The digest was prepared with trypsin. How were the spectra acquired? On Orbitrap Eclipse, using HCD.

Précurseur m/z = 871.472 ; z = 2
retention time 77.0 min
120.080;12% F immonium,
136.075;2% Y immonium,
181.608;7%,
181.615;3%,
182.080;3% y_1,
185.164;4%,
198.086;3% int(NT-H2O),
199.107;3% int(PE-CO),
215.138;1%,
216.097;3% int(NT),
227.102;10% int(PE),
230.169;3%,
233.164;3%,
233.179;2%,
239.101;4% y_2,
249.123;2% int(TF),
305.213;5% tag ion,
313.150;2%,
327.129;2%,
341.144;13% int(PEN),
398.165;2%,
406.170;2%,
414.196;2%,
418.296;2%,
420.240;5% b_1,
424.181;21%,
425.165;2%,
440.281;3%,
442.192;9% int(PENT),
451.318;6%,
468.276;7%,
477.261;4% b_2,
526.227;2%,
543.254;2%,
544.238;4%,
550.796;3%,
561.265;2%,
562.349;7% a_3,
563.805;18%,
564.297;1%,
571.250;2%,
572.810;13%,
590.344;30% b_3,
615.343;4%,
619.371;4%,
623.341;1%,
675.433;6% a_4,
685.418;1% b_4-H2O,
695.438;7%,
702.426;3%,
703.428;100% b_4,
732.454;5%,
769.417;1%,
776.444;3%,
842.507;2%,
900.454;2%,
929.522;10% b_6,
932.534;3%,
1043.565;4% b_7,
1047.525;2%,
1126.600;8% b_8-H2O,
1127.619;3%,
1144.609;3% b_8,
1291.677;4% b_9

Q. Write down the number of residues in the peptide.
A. Its length is 13 residues.

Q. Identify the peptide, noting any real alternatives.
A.
- (+304.21)-DGLLPENTFIVGY, very strong

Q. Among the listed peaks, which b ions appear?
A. b1, b2, b3, b4, b6, b7, b8 and b9.